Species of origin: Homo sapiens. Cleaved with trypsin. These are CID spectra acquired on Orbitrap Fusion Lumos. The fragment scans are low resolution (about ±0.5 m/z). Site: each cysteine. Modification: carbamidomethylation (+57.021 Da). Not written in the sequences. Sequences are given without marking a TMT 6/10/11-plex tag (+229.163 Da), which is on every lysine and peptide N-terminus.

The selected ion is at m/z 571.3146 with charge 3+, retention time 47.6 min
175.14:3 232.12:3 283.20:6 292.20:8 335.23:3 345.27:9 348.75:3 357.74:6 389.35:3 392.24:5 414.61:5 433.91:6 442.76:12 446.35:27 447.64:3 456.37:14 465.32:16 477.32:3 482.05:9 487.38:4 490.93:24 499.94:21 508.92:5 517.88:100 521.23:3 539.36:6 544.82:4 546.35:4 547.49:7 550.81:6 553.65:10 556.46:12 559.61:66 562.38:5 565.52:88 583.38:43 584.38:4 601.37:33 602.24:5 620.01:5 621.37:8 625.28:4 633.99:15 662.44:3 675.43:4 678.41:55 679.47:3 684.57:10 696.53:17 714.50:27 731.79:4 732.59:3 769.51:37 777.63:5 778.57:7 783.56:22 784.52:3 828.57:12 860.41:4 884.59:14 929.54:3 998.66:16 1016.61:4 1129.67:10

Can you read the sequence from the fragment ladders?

The precursor has m/z 571.3146 and charge 3+, which gives a neutral mass of 1710.922 Da.

We read the y series from the C-terminus, starting from water plus a proton (19.018):
y1 175.14: +156.12 = R
y2 232.12: +56.98 = G
y3 345.27: +113.15 = L/I
y4 446.35: +101.08 = T
y5 583.38: +137.03 = H
y6 696.53: +113.15 = L/I
y7 783.56: +87.03 = S
y8 884.59: +101.03 = T
y9 998.66: +114.07 = N
MH+ - last y ion: 713.27 = a gap, not read here

b ladder, starting at 1.007 for a proton, read from the N-terminus:
b(n) 487.38: +486.37 = perhaps A + W, or C(+57.02) + P, or E + Q, or R + T, after taking off the terminal +229.16 (order unknown)
b(n) 601.37: +113.99 = N
b(n) 714.50: +113.13 = L/I
b(n) 828.57: +114.07 = N
b(n) 929.54: +100.97 = T
b(n) 1016.61: +87.07 = S
b(n) 1129.67: +113.06 = L/I

Result: <gap 486.37>NLNTSLHTLGR, incomplete where a mass is shown. Each L may be isoleucine.

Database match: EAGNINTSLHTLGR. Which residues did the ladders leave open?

Gap 486.37 -> (tmt)-EAG (486.264)
Whole peptide: calculated 1710.922 Da, measured 1710.922.

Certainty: almost certain
Assigned peaks: 583.38: y5, 769.51: b13++, 601.37: b4, 446.35: y4, 714.50: b5, 490.93: y9-H2O++, 783.56: y7, 499.94: y9++ or b8-H2O++, 696.53: y6, 465.32: b7++, 998.66: y9, 633.99: b10++, 456.37: b7-H2O++, 884.59: y8, 828.57: b6, 442.76: y8++, 556.46: y10++ or b9-H2O++, 684.57: b11++, 1129.67: b9, 345.27: y3, 292.20: y5++ or b4-H2O++, 392.24: y7++, 508.92: b8++, 602.24: b4 isotope, 487.38: b3, 1016.61: b8, 675.43: b11-H2O++, 784.52: y7 isotope, 929.54: b7, 175.14: y1, 232.12: y2